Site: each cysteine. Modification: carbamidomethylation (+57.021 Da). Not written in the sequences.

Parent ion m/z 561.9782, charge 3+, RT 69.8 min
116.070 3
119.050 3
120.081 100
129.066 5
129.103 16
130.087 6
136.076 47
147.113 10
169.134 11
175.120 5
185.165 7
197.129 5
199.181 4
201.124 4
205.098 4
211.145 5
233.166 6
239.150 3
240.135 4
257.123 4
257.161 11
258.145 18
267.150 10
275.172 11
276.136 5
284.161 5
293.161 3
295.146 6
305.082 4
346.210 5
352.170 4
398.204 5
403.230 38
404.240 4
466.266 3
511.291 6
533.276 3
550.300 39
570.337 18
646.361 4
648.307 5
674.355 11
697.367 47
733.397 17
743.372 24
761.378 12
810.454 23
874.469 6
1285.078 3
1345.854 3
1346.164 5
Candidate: IPVSNYSLLFFGAQK, 99%
Modified residues: none
Chemical formula: C81H122N18O21
Calculated mass: 1682.9032 Da
Share of listed intensity explained: 84%
Bond coverage: 11 of 14
Protein: phosphoserine transaminase (SMACR_04494, A0A8S9A163)
Position in protein: 235-249
Residues whose order the peaks leave open: I1-P2, V3-N5
What each peak is:
116.070 3 ?
119.050 3 ?
120.081 100 imm(F)
129.066 5 int GA
129.103 16 y1-H2O
130.087 6 y1-NH3
136.076 47 imm(Y)
147.113 10 y1
169.134 11 int PV-CO
175.120 5 ?
185.165 7 ?
197.129 5 int PV
199.181 4 ?
201.124 4 int SL
205.098 4 int FG
211.145 5 b2
233.166 6 ?
239.150 3 ?
240.135 4 ?
257.123 4 int GAQ
257.161 11 y2-H2O
258.145 18 y2-NH3
267.150 10 int FF-CO
275.172 11 y2
276.136 5 int FGA
284.161 5 int PVS
293.161 3 ?
295.146 6 int FF
305.082 4 ?
346.210 5 y3
352.170 4 int FFG
398.204 5 int PVSN
403.230 38 y4
404.240 4 ?
466.266 3 ?
511.291 6 b5
533.276 3 y5-NH3
550.300 39 y5
570.337 18 ?
646.361 4 a6
648.307 5 ?
674.355 11 b6
697.367 47 y6
733.397 17 ?
743.372 24 b7-H2O
761.378 12 b7
810.454 23 y7
874.469 6 b8
1285.078 3 ?
1345.854 3 ?
1346.164 5 ?

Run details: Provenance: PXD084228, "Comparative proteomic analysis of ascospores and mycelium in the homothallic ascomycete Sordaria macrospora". Organism of origin: Sordaria macrospora. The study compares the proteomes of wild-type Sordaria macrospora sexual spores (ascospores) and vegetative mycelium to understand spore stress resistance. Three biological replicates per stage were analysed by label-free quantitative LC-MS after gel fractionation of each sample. Recorded for this sample: genotype: wild type; medium: SWG medium. The sample was digested using trypsin. MS2 spectra: HCD, acquired on Q Exactive HF.